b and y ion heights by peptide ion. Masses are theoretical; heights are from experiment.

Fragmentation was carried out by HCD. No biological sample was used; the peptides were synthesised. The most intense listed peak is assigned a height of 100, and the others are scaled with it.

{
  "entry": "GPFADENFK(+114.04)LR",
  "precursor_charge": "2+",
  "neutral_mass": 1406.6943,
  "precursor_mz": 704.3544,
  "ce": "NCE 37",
  "mz": [155.0815,175.1190,288.2030,302.1499,373.1870,488.2140,530.3409,675.8437,677.4093,731.2995,791.4523,920.4948,1035.5217,1106.5588,1253.6273],
  "intensity": [100,28,16,34,6,3,18,2,24,1,47,66,94,92,54],
  "ion": ["b2","y1","y2","b3","b4","b5","y3","y10++","y4","b7","y5","y6","y7","y8","y9"]
}

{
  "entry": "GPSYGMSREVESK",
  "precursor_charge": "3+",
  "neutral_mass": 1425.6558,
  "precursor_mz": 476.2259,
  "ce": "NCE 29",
  "mz": [147.1128,155.0815,234.1448,242.1135,363.1874,417.7194,462.2558,483.2397,511.7504,593.2820,636.7981,685.3245,834.4316,965.4720,1022.4935],
  "intensity": [6,20,26,7,2,2,2,4,41,37,100,2,2,1,7],
  "ion": ["y1","b2","y2","b3","y3","y7++","y4","y8++","y9++","y10++","y11++","y12++","y7","y8","y9"]
}

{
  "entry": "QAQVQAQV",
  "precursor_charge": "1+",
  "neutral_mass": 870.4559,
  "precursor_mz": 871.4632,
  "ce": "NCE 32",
  "mz": [200.1030,246.1448,317.1819,328.1616,427.2299,445.2405,544.3090,555.2885,626.3256,672.3675,754.3842],
  "intensity": [39,12,6,100,61,7,5,16,12,4,5],
  "ion": ["b2","y2","y3","b3","b4","y4","y5","b5","b6","y6","b7"]
}

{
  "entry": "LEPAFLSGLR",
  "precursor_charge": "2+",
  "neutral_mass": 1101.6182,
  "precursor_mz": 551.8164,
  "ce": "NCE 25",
  "mz": [243.1339,430.7531,432.2565,545.3406,692.4090,763.4461,860.4988],
  "intensity": [13,100,4,3,6,2,20],
  "ion": ["b2","y8++","y4","y5","y6","y7","y8"]
}

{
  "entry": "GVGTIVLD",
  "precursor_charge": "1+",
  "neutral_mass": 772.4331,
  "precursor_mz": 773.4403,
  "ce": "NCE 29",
  "mz": [157.0972,214.1186,247.1288,315.1663,346.1973,428.2504,459.2813,527.3188,617.3505,640.4028,716.4189],
  "intensity": [3,3,15,32,14,100,15,98,8,68,12],
  "ion": ["b2","b3","y2","b4","y3","b5","y4","b6","y6","b7","y7"]
}